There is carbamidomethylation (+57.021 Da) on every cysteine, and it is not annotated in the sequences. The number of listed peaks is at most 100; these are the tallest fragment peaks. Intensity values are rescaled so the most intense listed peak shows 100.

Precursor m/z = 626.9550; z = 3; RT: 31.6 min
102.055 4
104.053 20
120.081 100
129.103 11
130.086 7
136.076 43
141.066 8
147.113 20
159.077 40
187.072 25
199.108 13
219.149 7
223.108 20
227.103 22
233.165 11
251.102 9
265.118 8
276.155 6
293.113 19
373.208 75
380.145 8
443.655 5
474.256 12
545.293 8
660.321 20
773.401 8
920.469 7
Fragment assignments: y1 +K = 147.113 | y2 +E = 276.155 | y3 +P = 373.208 | y4 +T = 474.256 | y5 +A = 545.293 | y6 +D = 660.321 | y7 +L = 773.401 | y8 +F = 920.469 | b2 +DA = 187.072 | y1-H2O = 129.103 | y1-NH3 = 130.086 | a2 = 159.077 | internal TP = 199.108 | internal SY-CO = 223.108 | internal PE = 227.103 | internal SY = 251.102 | internal YE-CO = 265.118 | internal YE = 293.113 | internal SYE = 380.145 | Imm-E = 102.055 | Imm-M = 104.053 | Imm-F = 120.081 | Imm-Y = 136.076
Interpretation: DASYEYMVFLDATPEK
Est. probability: 99%
Modifications: none; Elemental formula: C85H123N17O29S; Error: +2.0 ppm; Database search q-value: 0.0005; Neutral mass: 1877.843 Da; Stretches of unproven order: D1-A2, S3-V8

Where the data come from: Digestion of the proteins employed trypsin. MS used: Q Exactive.